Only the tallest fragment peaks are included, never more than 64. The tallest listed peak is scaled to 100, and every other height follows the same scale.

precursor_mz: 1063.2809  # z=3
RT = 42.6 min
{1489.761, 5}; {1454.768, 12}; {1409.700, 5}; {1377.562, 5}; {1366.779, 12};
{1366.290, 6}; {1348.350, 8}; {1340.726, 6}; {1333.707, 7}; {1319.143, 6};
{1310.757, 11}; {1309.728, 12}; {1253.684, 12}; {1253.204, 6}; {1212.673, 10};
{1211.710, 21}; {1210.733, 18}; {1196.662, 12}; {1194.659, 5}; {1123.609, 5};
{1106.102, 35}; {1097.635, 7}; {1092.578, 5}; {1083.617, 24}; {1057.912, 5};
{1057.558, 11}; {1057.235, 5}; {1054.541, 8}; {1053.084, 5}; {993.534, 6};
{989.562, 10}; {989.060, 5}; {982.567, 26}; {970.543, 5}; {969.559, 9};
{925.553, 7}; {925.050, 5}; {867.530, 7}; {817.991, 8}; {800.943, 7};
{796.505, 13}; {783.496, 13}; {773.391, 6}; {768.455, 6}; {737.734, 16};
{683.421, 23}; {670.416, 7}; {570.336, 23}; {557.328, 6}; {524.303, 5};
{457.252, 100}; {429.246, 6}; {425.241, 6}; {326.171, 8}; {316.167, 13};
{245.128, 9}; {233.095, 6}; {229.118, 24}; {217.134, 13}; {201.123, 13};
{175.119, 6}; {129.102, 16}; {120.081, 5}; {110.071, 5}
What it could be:
* KLSDILLGEKIPLDVVNEQTGEIIIPANR [fairly high, 90%]
Calculated mass: 3186.7864 Da
Precursor error: +10.8 ppm
Explained intensity: 60%
Protein: DNA-directed RNA polymerase subunit beta (rpoB, B2UQY2)
Residues: 925-953
Neutral mass: 3186.821 Da
Order not shown by the fragments: K1-I5, G8-E9, P12-D14, P26-N28
Annotation: y1 (175.119); y4 (457.252); y5 (570.336); y6 (683.421); y7 (796.505); y8 (925.553); y9 (982.567); y10 (1083.617); y12 (1340.726); y13 (1454.768); b5 (557.328); b6 (670.416); b7 (783.496); b9 (969.559); b10 (1097.635); b11 (1210.733); b14++ (768.455); b15++ (817.991); b16++ (867.530); b18++ (989.060); b19++ (1053.084); b22++ (1196.662); b23++ (1253.204); b24++ (1309.728); b25++ (1366.290); y11-NH3 (1194.659); b21-NH3++ (1123.609); int(LS) (201.123); int(DI) (229.118); int(PLD) (326.171); int(PLDV) (425.241); b18++ isotope (989.562)

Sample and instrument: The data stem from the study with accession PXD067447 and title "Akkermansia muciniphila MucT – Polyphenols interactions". The specimen is from Akkermansia muciniphila ATCC BAA-835. Sample details: strain: MucT (ATCC BAA-835); material: cells; medium: basal medium; treatment: vehicle control; time: 21 h. Digestion of the proteins employed trypsin. The peptide ions were fragmented by HCD; the mass spectrometer was Orbitrap Exploris 480.